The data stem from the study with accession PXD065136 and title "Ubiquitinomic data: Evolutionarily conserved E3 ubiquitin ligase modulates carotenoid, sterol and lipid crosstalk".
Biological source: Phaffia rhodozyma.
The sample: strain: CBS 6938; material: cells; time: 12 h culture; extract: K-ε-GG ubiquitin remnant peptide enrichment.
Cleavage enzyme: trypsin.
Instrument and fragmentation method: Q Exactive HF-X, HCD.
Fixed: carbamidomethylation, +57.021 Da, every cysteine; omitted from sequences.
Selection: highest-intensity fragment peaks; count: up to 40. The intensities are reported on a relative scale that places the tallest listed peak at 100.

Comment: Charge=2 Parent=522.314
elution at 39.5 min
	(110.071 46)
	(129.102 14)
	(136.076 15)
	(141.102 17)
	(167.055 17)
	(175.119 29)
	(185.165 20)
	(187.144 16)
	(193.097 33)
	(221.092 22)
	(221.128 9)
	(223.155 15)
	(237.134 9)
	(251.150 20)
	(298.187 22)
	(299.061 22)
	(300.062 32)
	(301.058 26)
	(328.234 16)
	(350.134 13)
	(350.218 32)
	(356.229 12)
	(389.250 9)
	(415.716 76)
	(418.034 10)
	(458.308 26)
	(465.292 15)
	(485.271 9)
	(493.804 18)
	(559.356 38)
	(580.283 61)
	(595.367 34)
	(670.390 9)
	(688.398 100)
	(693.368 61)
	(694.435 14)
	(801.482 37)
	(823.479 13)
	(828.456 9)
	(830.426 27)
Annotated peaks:
m/z 175.119: y1 +R
m/z 389.250: y3 +TI
m/z 559.356: y5 +GL
m/z 688.398: y6 +E
m/z 801.482: y7 +L
m/z 356.229: b2 +K[+114.0429]L
m/z 485.271: b3 +E
m/z 670.390: y6-H2O
m/z 328.234: a2
Sequence: K[+114.0429]LEGLTIR
Posterior probability: 0.99
Other contenders: none found
Mods: a diglycine remnant of ubiquitin on K1; Chemical formula: C45H82N14O14; Calculated monoisotopic mass: 1042.6135 Da; Bond coverage: 5 of 7; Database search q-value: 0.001; Neutral mass: 1042.613 Da
Likely also present: GYEVHGIIR (2+, m/z 522.28): b2 221.092, b3 350.134, y4 458.308, y5 595.367, y6 694.435, y7 823.479